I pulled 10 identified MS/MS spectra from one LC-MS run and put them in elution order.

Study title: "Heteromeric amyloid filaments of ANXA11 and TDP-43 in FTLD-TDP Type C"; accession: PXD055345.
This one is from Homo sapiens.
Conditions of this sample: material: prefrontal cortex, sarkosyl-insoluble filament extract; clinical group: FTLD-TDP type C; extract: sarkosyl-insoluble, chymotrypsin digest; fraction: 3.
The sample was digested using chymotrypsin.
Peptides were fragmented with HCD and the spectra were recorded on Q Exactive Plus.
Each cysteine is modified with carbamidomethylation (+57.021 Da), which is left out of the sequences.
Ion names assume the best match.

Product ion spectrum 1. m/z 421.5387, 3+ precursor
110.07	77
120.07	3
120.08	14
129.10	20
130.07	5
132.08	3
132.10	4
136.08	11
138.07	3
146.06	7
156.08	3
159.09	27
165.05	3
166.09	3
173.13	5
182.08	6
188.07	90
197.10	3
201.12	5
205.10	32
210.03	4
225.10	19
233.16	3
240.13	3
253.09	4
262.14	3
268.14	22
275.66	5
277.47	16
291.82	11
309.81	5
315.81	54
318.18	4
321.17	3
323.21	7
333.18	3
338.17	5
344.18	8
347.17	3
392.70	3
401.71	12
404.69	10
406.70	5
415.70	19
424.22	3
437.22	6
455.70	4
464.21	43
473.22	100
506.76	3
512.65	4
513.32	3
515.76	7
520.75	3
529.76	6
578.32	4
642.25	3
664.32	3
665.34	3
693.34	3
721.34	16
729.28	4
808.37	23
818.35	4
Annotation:
473.22,b9^2
110.07,imm H
464.21,b9-H2O^2
205.10,y1
159.09,imm W
268.14,b5^2
415.70,b8^2
225.10,b2
529.76,b10^2
338.17,b7-H2O^2
406.70,b8-H2O^2
318.18,y2
253.09,internal-HD
693.34,b7
347.17,b7^2
520.75,b10-H2O^2
665.34,a7
197.10,a2
664.32,internal-PRGTHD
Top candidate: HSGPRGTHDLW
ID confidence: confident, 99%
Elemental formula: C55H79N19O16
Bonds covered: 6 of 10
Species: Homo sapiens
Order taken from the database: H1-S2, G3-R5, G6-T7

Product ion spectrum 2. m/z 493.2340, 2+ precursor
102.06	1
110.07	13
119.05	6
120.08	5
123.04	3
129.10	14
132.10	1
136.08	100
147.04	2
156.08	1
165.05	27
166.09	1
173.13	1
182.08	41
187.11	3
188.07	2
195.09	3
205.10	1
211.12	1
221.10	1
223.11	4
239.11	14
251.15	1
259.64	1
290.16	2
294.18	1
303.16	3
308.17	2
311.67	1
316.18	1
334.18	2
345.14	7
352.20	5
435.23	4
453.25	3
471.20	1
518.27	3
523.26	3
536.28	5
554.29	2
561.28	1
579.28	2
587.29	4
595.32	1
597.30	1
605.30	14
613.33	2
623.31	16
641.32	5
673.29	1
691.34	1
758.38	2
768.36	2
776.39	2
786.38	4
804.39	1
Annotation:
136.08,imm Y
182.08,y1
623.31,b6-H2O
239.11,b2
110.07,imm H
345.14,y2
536.28,b5-H2O
352.20,b3
641.32,b6
786.38,b7-H2O
435.23,b4-H2O
453.25,b4
334.18,b3-H2O
776.39,a7
554.29,b5
613.33,a6
804.39,b7
221.10,b2-H2O
211.12,a2
Top candidate: HTITTSYY
ID confidence: confident, 99%
Elemental formula: C45H64N10O15
Bonds covered: 6 of 7
Species: Homo sapiens
Order taken from the database: H1-T2

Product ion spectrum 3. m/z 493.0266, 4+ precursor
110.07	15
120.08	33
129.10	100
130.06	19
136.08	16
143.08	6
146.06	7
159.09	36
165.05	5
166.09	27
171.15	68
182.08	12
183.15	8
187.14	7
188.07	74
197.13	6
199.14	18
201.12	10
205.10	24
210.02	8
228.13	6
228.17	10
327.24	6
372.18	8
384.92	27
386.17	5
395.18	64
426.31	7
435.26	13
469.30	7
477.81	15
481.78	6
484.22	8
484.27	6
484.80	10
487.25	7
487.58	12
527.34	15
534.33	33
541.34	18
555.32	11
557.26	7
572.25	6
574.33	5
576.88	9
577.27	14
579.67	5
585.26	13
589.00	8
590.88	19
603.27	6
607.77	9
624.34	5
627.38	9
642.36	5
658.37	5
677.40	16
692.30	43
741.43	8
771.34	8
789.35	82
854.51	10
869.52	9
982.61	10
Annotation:
789.35,y6
171.15,a2
395.18,y6^2
692.30,y5
159.09,imm W
534.33,b10^2
205.10,y1
590.88,b11^2
199.14,b2
577.27,y4
585.26,internal-PDRDT
555.32,b15^3
228.17,internal-VK
484.22,internal-PDRD
589.00,b16^3
771.34,y6-H2O
426.31,b4
143.08,internal-AA
228.13,internal-VQ
327.24,b3
386.17,y6-H2O^2
Top candidate: VVKVQKKAADLPDRDTW
ID confidence: confident, 99%
Elemental formula: C88H145N25O26
Bonds covered: 9 of 16
Species: Homo sapiens
Order taken from the database: Q5-D10, R14-D15

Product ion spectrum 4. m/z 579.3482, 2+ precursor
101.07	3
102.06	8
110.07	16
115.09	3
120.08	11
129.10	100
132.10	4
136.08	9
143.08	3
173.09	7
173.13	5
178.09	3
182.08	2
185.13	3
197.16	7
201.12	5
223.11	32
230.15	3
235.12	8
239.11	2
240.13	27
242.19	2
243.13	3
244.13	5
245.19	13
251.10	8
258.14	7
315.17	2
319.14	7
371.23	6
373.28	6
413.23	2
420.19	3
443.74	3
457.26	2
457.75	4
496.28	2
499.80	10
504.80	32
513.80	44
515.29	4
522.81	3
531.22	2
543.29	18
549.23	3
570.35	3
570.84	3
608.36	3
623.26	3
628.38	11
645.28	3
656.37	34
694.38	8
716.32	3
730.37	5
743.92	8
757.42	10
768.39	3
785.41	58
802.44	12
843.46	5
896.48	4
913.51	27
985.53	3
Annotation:
785.41,b7
513.80,b9^2
656.37,b6
504.80,b9-H2O^2
913.51,b8
240.13,internal-TGV-H2O
543.29,b5
245.19,y2
628.38,a6
757.42,a7
102.06,imm E
258.14,internal-TGV
371.23,internal-IEK
373.28,y3
515.29,a5
132.10,y1
896.48,b8-NH3
570.84,precursor-H2O^2+i
570.35,precursor-H2O^2
768.39,b7-NH3
457.26,b8^2
Top candidate: RETGVIEKLL
ID confidence: confident, 99%
Elemental formula: C51H92N14O16
Bonds covered: 5 of 9
Species: Homo sapiens
Order taken from the database: R1-V5

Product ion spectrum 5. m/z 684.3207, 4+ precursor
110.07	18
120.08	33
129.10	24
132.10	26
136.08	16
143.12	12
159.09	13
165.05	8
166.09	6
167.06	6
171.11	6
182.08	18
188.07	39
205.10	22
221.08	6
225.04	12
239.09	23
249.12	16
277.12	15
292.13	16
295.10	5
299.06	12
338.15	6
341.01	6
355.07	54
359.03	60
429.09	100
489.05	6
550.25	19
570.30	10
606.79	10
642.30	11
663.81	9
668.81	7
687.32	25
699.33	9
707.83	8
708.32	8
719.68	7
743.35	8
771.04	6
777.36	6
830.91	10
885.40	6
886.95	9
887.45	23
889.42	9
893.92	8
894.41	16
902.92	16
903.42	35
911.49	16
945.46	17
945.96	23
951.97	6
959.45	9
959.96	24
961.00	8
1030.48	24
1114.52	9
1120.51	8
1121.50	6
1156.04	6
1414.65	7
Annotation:
687.32,b18^3
1030.48,b18^2
205.10,y1
550.25,b10^2
110.07,imm H
136.08,imm Y
292.13,y2
159.09,imm W
143.12,a2
570.30,b6
606.79,b11^2
699.33,b13^2
1114.52,b20^2
663.81,b12^2
743.35,b20^3
719.68,b19^3
171.11,b2
1156.04,b21-H2O^2
Top candidate: AVAGRDYHNDLNAVERYDPATNSW
ID confidence: probable, 90%
Elemental formula: C118H172N36O40
Bonds covered: 11 of 23
Species: Homo sapiens
Order taken from the database: A1-V2, A3-D6, Y7-D10, V14-D18, T21-N22

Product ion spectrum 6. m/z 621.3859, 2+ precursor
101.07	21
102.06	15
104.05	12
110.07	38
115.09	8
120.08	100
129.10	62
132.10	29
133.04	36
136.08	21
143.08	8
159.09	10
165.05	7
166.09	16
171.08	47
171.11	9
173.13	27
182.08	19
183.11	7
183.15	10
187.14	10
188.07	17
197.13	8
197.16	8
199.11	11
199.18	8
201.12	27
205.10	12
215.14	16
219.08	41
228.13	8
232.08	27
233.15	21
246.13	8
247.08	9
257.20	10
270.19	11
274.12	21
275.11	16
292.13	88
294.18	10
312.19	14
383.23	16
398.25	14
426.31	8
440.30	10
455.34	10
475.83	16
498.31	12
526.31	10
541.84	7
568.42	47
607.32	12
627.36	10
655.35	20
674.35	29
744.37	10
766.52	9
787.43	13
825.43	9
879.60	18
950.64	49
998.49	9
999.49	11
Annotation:
292.13,y2
950.64,b9
568.42,b5
133.04,imm C(cam)
132.10,y1
674.35,y6
274.12,y2-H2O
879.60,b8
383.23,internal-PTLA
475.83,b9^2
312.19,internal-LPT
787.43,y7
294.18,internal-LPT-H2O
257.20,b2
455.34,b4
440.30,b8^2
766.52,b7
Top candidate: KKVVLPTLACL
ID confidence: confident, 99%
Elemental formula: C57H104N14O14S
Bonds covered: 7 of 10
Species: Homo sapiens
Order taken from the database: P6-T7

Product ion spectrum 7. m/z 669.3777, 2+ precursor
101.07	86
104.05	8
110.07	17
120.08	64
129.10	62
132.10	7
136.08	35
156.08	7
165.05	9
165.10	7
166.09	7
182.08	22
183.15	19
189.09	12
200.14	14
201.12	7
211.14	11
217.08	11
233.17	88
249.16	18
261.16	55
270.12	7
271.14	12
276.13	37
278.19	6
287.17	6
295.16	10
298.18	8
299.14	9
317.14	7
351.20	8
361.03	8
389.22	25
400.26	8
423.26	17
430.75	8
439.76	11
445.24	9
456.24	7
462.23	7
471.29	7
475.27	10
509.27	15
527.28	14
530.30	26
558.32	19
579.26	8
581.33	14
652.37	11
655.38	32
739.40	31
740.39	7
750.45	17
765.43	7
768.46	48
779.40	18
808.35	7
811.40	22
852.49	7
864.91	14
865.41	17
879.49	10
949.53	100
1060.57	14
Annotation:
949.53,y9
233.17,a2
101.07,imm Q
120.08,imm F
261.16,b2
276.13,internal-FQ
136.08,imm Y
739.40,y7
530.30,y10-H2O^2
389.22,b3
182.08,y1
183.15,internal-PI-CO
423.26,y3
581.33,y5
1060.57,y10-NH3
527.28,internal-PISASA
200.14,internal-AK
211.14,internal-PI
652.37,y6
475.27,y9^2
295.16,y2
298.18,internal-PIS
400.26,internal-SAKL
317.14,internal-SASA
201.12,internal-IS
456.24,internal-PISAS
852.49,y8
287.17,internal-SAK
Top candidate: IFQPISASAKLY
ID confidence: confident, 99%
Elemental formula: C64H100N14O17
Bonds covered: 9 of 11
Species: Homo sapiens
Order taken from the database: I1-F2, S8-A9

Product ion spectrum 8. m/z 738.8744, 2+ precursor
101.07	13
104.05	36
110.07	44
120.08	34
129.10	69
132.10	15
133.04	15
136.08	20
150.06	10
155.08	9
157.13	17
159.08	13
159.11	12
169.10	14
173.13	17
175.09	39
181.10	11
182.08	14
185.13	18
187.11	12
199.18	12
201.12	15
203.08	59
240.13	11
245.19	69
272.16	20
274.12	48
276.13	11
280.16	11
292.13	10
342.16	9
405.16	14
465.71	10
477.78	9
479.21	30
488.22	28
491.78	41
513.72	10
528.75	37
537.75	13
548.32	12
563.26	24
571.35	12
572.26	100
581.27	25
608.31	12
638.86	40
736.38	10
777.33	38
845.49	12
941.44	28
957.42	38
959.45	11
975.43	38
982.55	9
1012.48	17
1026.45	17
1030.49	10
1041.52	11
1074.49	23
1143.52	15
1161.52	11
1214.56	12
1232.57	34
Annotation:
572.26,b11-H2O^2
245.19,y2
203.08,b2
274.12,b3
175.09,a2
975.43,b9
957.42,b9-H2O
777.33,b7
528.75,b10-H2O^2
104.05,imm M
1232.57,b12
479.21,b9-H2O^2
488.22,b9^2
581.27,b11^2
1074.49,b10
272.16,internal-SAL
185.13,internal-AL
173.13,internal-TV-CO
157.13,internal-AL-CO
201.12,internal-TV
1143.52,b11-H2O
132.10,y1
169.10,internal-VS-H2O
405.16,b4
537.75,b10^2
159.08,internal-SA
159.11,internal-VS-CO
187.11,internal-VS
1214.56,b12-H2O
1161.52,b11
Top candidate: MAAMKEDPTVSALL
ID confidence: confident, 99%
Elemental formula: C63H109N15O21S2
Bonds covered: 9 of 13
Species: Homo sapiens
Order taken from the database: M1-A2, K5-D7, P8-T9

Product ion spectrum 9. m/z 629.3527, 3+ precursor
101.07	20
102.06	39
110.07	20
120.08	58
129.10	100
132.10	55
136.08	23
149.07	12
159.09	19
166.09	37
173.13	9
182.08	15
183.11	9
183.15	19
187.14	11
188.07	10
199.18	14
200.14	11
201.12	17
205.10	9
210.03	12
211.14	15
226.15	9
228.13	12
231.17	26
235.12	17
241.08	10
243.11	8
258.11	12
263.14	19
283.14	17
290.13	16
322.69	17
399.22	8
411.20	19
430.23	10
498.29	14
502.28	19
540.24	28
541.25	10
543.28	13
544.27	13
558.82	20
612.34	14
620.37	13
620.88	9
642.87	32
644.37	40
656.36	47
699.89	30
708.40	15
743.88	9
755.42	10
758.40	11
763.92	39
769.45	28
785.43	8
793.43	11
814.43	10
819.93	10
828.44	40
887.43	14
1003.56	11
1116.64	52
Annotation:
132.10,y1
1116.64,b10
656.36,b6
828.44,b15^2
102.06,imm E
763.92,b14^2
642.87,b12^2
699.89,b13^2
769.45,b7
540.24,internal-PANQE
231.17,y2
110.07,imm H
101.07,imm Q
558.82,b10^2
263.14,b5-H2O^2
502.28,b9^2
411.20,internal-PANQ
283.14,internal-PAN
543.28,b5
1003.56,b9
819.93,b15-NH3^2
Top candidate: KLDGEIIPHIPANQEVL
ID confidence: confident, 99%
Elemental formula: C85H140N22O26
Bonds covered: 10 of 16
Species: Homo sapiens
Order taken from the database: K1-E5, P8-H9, P11-A12

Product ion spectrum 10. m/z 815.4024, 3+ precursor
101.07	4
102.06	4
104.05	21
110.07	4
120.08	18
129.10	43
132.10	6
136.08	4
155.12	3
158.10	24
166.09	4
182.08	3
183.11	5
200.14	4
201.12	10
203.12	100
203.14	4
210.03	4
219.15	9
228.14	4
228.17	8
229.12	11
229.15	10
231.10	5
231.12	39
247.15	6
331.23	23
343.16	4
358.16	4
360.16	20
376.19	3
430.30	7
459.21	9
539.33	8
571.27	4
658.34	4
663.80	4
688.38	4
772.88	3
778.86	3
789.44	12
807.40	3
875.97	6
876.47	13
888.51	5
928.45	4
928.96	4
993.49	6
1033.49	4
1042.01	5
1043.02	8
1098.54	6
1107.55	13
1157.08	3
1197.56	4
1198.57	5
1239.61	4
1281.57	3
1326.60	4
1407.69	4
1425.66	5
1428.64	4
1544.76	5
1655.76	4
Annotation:
203.12,a2
231.12,b2
331.23,y3
104.05,imm M
360.16,b3
120.08,imm F
1107.55,y19^2
789.44,y7
229.12,internal-VE
201.12,internal-VT
459.21,internal-VTEE
1043.02,y18^2
228.17,internal-VK
430.30,y4
1098.54,y19-H2O^2
132.10,y1
993.49,y17^2
183.11,internal-VT-H2O
888.51,y8
231.10,internal-TE
1544.76,y13
110.07,imm H
688.38,y6
102.06,imm E
203.14,y2
101.07,imm Q
1428.64,b12
928.96,y16^2
1655.76,b14
228.14,internal-QV
200.14,internal-KA
343.16,internal-VEN
358.16,internal-EVE
1407.69,y12
1157.08,y20^2
1281.57,b11
772.88,y13^2
778.86,b13^2
Top candidate: MVEVENVVHEDFQVTEEVKAL
ID confidence: confident, 99%
Elemental formula: C107H170N26O37S
Bonds covered: 16 of 20
Species: Homo sapiens
Order taken from the database: N6-V8, E10-D11